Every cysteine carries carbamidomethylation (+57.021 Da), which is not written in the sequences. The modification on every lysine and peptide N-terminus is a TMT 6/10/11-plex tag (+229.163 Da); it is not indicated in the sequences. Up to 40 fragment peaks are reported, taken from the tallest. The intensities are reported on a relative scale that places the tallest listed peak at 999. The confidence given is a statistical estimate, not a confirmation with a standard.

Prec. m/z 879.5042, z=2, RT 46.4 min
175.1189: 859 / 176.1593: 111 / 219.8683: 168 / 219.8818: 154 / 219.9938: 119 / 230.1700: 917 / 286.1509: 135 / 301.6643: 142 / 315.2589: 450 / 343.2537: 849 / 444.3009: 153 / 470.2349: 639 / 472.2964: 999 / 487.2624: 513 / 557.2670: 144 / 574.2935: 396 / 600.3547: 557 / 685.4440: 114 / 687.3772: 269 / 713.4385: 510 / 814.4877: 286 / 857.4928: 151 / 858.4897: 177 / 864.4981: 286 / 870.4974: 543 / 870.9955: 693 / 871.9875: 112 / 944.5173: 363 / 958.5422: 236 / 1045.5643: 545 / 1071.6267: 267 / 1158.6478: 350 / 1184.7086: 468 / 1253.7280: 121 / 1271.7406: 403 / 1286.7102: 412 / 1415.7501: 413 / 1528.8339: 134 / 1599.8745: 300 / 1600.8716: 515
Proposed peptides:
1) LEQLTGSLLSPSQR - 0.99
PTMs: only the fixed ones | Molecular formula: C73[13C]4H133N20[15N]O25 | Calculated mass: 1756.9886 Da | Error: +3.0 ppm | Backbone bonds with an ion: 10 of 13 | Protein: MmgE/PrpD family protein (DQK91_02570, A0A6P1ZNL8) | Position in protein: 416-429 | Neutral mass: 1756.994 Da | Order not fixed by the main ion series: G6-S7, P11-Q13
Matched peaks: 175.12 [y1] | 230.17 [cleaved tag] | 286.15 [y2-NH3] | 315.26 [a1] | 343.25 [b1] | 444.30 [a2] | 470.23 [y4-NH3] | 472.30 [b2] | 487.26 [y4] | 557.27 [y5-NH3] | 574.29 [y5] | 600.35 [b3] | 685.44 [a4] | 687.38 [y6] | 713.44 [b4] | 814.49 [b5] | 870.50 [parent-H2O(2+)] | 871.00 [parent-NH3(2+)] | 944.52 [y9] | 958.54 [b7] | 1045.56 [y10] | 1071.63 [b8] | 1158.65 [y11] | 1184.71 [b9] | 1253.73 [b10-H2O] | 1271.74 [b10] | 1286.71 [y12] | 1415.75 [y13]

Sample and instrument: The sample originates from Oceanidesulfovibrio marinus. Experimental condition: run type: fraction series; strain: CS1; material: cells. Proteins were proteolysed with trypsin. Spectra were recorded on Q Exactive Plus using HCD fragmentation.